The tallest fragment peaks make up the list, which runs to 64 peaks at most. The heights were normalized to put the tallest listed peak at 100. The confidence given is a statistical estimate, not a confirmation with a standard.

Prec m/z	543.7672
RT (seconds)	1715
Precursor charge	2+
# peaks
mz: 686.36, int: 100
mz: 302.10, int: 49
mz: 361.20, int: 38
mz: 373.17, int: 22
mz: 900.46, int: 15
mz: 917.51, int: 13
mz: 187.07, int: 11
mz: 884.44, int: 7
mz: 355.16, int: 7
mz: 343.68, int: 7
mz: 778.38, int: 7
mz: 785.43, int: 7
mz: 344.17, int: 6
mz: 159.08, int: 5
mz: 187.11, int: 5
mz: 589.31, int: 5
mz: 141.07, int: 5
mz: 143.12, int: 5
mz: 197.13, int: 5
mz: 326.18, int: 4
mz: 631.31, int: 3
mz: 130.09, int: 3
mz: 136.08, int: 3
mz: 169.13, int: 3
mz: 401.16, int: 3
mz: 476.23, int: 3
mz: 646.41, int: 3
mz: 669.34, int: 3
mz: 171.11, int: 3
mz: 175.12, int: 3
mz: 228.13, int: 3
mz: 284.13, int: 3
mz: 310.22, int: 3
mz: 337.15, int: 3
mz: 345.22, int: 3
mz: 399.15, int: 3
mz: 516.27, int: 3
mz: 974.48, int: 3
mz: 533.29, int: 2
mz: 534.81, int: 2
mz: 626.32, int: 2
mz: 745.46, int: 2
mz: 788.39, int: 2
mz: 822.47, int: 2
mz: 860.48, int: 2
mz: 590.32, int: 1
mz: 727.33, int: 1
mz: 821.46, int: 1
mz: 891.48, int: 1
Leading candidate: ADDVPLDWR
Confidence in the match: probable, 90%
Mods: none
Molecular formula: C48H71N13O16
Precursor error: +5.2 ppm
Intensity explained: 73%
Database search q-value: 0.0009
Neutral mass: 1085.520 Da
Order taken from the database: A1-D2
Peak annotations: 175.12 y1, 361.20 y2, 476.23 y3, 589.31 y4, 686.36 y5, 343.68 y5²⁺, 785.43 y6, 900.46 y7, 187.07 b2, 302.10 b3, 401.16 b4, 344.17 y2-NH3, 669.34 y5-NH3, 159.08 a2, 373.17 a4, 169.13 int VP-CO, 197.13 int VP

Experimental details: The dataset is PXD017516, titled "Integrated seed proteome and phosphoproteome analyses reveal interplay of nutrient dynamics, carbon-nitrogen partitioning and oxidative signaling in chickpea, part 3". Source species: Cicer arietinum. Digestion of the proteins employed trypsin. The data come from TripleTOF 6600.